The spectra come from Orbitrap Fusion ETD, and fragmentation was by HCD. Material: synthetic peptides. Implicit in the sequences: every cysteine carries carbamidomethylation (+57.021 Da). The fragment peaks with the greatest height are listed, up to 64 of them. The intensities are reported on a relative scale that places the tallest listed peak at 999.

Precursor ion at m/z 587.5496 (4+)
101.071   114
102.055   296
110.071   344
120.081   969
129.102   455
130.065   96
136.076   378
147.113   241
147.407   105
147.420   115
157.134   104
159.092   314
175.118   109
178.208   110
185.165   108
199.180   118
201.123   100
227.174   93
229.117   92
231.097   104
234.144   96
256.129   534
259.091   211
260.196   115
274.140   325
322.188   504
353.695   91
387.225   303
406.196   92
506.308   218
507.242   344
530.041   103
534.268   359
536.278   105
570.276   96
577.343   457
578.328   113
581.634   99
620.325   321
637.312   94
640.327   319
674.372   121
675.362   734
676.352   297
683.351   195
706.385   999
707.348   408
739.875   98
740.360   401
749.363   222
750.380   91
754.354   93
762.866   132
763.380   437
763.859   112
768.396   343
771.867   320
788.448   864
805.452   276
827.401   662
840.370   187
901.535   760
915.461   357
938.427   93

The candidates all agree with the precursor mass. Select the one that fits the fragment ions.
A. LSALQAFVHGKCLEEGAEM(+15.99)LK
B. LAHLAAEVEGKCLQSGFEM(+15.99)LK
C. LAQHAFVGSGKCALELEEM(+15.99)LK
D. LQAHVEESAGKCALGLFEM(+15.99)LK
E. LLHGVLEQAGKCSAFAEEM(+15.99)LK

B, peptide LAHLAAEVEGKCLQSGFEM(+15.99)LK.

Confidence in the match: 0.99
Labelled peaks: 147.113 -> y1+ | 260.196 -> y2+ | 536.278 -> y4+ | 683.351 -> y5+ | 740.360 -> y6+ | 827.401 -> y7+ | 707.348 -> y12++ | 771.867 -> y13++ | 322.188 -> b3+ | 506.308 -> b5+ | 577.343 -> b6+ | 706.385 -> b7+ | 353.695 -> b7++ | 805.452 -> b8+ | 640.327 -> b12++ | 129.102 -> y1-H2O+ | 938.427 -> y8-NH3+ | 739.875 -> y13-CH4SO++ | 762.866 -> y13-H2O++ | 157.134 -> a2+ | 201.123 -> EV-CO internal | 229.117 -> EV internal | 101.071 -> imm(Q) | 102.055 -> imm(E) | 110.071 -> imm(H) | 120.081 -> imm(F)